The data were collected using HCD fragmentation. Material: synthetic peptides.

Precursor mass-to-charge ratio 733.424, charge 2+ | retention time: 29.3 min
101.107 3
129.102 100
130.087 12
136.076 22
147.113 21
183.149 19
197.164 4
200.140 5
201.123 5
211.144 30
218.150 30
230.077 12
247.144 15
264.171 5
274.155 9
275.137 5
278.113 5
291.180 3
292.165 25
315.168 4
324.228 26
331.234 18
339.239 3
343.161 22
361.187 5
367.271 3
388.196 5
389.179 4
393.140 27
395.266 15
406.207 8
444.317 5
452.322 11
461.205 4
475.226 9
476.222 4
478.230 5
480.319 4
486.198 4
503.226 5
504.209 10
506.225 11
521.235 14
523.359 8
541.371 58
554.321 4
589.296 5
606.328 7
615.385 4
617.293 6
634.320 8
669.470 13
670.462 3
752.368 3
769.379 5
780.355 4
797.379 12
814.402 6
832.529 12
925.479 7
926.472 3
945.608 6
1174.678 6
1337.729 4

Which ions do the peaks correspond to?
147.113 (y1), 218.150 (y2), 331.234 (y3), 444.317 (y4), 541.371 (y5), 669.470 (y6), 832.529 (y7), 945.608 (y8), 1174.678 (y10), 1337.729 (y11), 292.165 (b2), 406.207 (b3), 521.235 (b4), 634.320 (b5), 797.379 (b6), 925.479 (b7), 129.102 (y1-H2O), 130.087 (y1-NH3), 200.140 (y2-H2O), 201.123 (y2-NH3), 274.155 (b2-H2O), 275.137 (b2-NH3), 388.196 (b3-H2O), 389.179 (b3-NH3), 503.226 (b4-H2O), 504.209 (b4-NH3), 617.293 (b5-NH3), 780.355 (b6-NH3), 101.107 (a1), 264.171 (a2), 606.328 (a5), 183.149 (int PL-CO), 211.144 (int PL), 230.077 (int ND), 278.113 (int YN), 324.228 (int PLL), 339.239 (int KPL), 343.161 (int NDI), 393.140 (int YND), 395.266 (int PLLA), 452.322 (int KPLL), 506.225 (int YNDI), 136.076 (immonium Y)

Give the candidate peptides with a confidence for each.
KYNDIYKPLLAK (99%)

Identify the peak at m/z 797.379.
m/z 797.379 is b6: the first 6 residues (KYNDIY), charge 1+.

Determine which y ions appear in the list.
y1, y2, y3, y4, y5, y6, y7, y8, y10 and y11.

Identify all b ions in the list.
b2, b3, b4, b5, b6 and b7.